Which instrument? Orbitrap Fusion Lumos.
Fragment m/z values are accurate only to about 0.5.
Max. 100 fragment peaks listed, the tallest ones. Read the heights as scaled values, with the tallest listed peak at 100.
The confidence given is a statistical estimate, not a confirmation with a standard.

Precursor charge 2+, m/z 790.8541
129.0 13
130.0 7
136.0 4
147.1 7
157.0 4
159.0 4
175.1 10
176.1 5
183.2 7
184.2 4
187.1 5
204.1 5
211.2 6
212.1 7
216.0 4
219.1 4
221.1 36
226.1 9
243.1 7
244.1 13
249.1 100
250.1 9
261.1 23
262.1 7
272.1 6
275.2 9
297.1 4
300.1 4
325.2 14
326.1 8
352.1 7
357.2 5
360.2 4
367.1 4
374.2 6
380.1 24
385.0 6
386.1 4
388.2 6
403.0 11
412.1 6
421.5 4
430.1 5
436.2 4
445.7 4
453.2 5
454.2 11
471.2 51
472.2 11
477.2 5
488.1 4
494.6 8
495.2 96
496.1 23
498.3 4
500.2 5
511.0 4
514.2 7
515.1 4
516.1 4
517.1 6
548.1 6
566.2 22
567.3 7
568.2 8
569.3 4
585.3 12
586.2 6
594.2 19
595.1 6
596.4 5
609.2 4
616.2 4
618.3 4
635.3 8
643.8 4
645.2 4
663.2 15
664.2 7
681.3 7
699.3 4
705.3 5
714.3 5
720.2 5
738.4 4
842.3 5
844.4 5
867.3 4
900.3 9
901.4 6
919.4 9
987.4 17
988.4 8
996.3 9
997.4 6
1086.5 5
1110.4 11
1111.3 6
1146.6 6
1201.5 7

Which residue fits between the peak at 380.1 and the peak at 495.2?
The spacing comes out at 115.1. That corresponds to aspartate (D), residue mass 115.0.

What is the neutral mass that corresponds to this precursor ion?
The neutral mass is 1579.694 Da, from (m/z − 1.00728) × 2.

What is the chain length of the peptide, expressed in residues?
It contains 14 residues.

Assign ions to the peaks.
147.1: y1 +K | 261.1: y2 +N | 374.2: y3 +L | 471.2: y4 +P | 585.3: y5 +N | 714.3: y6 +E | 900.3: y8 +GE | 987.4: y9 +S | 1086.5: y10 +V | 1201.5: y11 +D | 249.1: b2 +[Ammonia-loss]-QH | 380.1: b3 +M | 495.2: b4 +D | 594.2: b5 +V | 681.3: b6 +S | 738.4: b7 +G | 867.3: b8 +E | 996.3: b9 +E | 1110.4: b10 +N | 129.0: y1-18 | 243.1: y2-18 | 244.1: y2-17 | 357.2: y3-17 | 453.2: y4-18 | 454.2: y4-17 | 568.2: y5-17 | 477.2: b4-18 | 663.2: b6-18 | 720.2: b7-18 | 221.1: a2 | 352.1: a3 | 566.2: a5 | 472.2: y4+i | 496.1: b4+i | 586.2: y5+i | 595.1: b5+i | 901.4: y8+i | 988.4: y9+i | 997.4: b9+i | 1111.3: b10+i

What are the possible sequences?
[Ammonia-loss]-QHMDVSGEENPLNK (prob. 99%)

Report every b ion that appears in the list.
b2, b3, b4, b5, b6, b7, b8, b9 and b10.

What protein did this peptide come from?
Aminopeptidase B (Rnpep, O09175), residues 381 to 394.